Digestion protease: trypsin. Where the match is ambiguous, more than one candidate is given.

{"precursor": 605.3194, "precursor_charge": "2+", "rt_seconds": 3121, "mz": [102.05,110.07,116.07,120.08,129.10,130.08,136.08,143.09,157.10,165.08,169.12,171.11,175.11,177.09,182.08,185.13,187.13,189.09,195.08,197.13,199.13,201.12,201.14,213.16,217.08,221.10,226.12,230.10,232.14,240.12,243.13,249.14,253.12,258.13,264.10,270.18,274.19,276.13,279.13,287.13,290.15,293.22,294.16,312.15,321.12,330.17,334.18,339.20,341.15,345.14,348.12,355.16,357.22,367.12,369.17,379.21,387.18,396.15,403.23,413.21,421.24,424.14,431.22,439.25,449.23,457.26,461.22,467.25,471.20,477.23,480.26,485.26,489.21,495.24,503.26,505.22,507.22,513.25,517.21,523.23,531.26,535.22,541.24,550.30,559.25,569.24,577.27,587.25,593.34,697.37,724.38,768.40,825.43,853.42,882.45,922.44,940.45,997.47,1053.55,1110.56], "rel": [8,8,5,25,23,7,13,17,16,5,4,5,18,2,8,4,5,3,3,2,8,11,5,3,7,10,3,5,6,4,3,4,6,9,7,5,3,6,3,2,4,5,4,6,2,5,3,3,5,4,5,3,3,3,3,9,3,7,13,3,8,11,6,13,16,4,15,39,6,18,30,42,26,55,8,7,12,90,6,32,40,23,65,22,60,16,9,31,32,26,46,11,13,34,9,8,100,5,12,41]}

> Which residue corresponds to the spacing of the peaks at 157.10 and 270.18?
The difference is 113.08, which corresponds to leucine or isoleucine (L/I), residue mass 113.08.

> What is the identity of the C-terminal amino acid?
Arginine [R].

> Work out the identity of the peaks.
232.14 (y2 +GR), 379.21 (y3 +F), 480.26 (y4 +T), 593.34 (y5 +I), 724.38 (y6 +M), 853.42 (y7 +E), 940.45 (y8 +S), 1053.55 (y9 +L), 1110.56 (y10 +G), 157.10 (b2 +VG), 270.18 (b3 +L), 357.22 (b4 +S), 922.44 (y8-H2O), 339.20 (b4-H2O), 129.10 (a2), 348.12 (internal SEM), 102.05 (imm E), 120.08 (imm F)

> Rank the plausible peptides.
VGLSEMITFGR [0.99]

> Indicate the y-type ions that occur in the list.
y2, y3, y4, y5, y6, y7, y8, y9 and y10.

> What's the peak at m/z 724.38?
Peak at m/z 724.38, assigned y6: the last 6 residues (MITFGR), charge 1+.